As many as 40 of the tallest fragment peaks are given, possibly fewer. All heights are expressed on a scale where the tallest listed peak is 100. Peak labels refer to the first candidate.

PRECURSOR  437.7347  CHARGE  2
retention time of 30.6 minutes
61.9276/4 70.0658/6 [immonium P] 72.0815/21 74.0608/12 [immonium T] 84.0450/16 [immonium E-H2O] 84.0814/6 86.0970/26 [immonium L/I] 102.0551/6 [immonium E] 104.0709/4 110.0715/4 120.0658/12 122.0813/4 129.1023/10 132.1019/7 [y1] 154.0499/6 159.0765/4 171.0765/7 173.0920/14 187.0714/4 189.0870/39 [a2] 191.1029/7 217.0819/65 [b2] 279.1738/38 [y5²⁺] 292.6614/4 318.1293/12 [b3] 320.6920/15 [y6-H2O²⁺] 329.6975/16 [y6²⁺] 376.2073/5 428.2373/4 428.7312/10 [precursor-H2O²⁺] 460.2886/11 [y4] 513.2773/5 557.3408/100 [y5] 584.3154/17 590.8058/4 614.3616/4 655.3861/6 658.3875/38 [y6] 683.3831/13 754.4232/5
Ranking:
- SETPARTL (confidence 0.99)
PTMs: none | Calculated monoisotopic mass: 873.4556 Da | Share of listed intensity explained: 71% | Species: Homo sapiens

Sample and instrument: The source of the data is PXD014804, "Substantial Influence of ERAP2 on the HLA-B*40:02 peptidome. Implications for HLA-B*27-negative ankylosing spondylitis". The material is from Homo sapiens. The peptides under study were measured in the absence of a protease digestion step. Recorded with HCD fragmentation (instrument: Q Exactive).